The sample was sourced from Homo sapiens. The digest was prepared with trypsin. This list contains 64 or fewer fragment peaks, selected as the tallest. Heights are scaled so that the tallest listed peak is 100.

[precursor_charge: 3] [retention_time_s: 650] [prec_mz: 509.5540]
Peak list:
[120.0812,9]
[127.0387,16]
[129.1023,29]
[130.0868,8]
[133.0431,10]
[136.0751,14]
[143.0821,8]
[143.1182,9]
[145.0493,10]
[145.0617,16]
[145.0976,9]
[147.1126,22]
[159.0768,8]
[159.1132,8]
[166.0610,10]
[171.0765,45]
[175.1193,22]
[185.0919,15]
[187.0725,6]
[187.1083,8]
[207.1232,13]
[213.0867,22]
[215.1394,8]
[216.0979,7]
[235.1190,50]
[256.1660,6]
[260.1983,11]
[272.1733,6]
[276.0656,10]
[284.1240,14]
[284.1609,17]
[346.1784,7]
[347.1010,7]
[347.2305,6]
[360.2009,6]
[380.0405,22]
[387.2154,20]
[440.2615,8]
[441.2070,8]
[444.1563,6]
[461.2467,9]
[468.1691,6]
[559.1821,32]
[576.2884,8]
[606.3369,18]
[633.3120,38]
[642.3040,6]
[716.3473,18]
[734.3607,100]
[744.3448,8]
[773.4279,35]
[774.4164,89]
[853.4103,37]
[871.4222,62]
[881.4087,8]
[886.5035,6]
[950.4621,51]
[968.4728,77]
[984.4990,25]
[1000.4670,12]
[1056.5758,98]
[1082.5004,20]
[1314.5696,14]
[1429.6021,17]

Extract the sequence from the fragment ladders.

Taking the precursor at m/z 509.5540 with its charge of 3+, we get a neutral mass of 1525.640 Da.

The y ladder begins at 19.018 (water plus a proton) and is read from the C-terminus:
y1 175.1193: +156.1015 = R
y ion 576.2884: +401.1691 = a stretch that the mass alone does not identify
y ion 633.3120: +57.0236 = G
y ion 734.3607: +101.0487 = T
y ion 871.4222: +137.0615 = H
y ion 968.4728: +97.0506 = P
y ion 1314.5696: +346.0968 = a gap that may be C(+57.02) + W (this step gives no order)
y ion 1429.6021: +115.0325 = D
Gap between the last y ion and the whole peptide (MH+): 97.05 = P

b series, N-terminal residue first, counted from a proton (1.007):
b2 213.0867: +212.0794 = a gap that may be D + P (this step gives no order)
b3 284.1240: +71.0373 = A
b4 444.1563: +160.0323 = C(+57.02)
b5 559.1821: +115.0258 = D

Result: PDAC(+57.02)DPHTG[401.1691 Da]R, incomplete where a mass is shown.

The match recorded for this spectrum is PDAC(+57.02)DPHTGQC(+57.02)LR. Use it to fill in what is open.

- QC(+57.02)L: calculated 401.173, observed 401.1691
Its calculated mass is 1525.640 Da, and the precursor gives 1525.640.

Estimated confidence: 99%
Fragment ions: [(175.1193, "y1"), (576.2884, "y4"), (633.3120, "y5"), (734.3607, "y6"), (871.4222, "y7"), (968.4728, "y8"), (1314.5696, "y11"), (1429.6021, "y12"), (213.0867, "b2"), (284.1240, "b3"), (444.1563, "b4"), (559.1821, "b5"), (716.3473, "y6-18"), (853.4103, "y7-18"), (950.4621, "y8-18"), (185.0919, "a2"), (159.0768, "internal TG"), (187.0725, "internal DA"), (207.1232, "internal PH-28"), (235.1190, "internal PH"), (276.0656, "internal C(+57.02)D"), (347.1010, "internal DAC(+57.02)"), (133.0431, "immonium C(cam)")]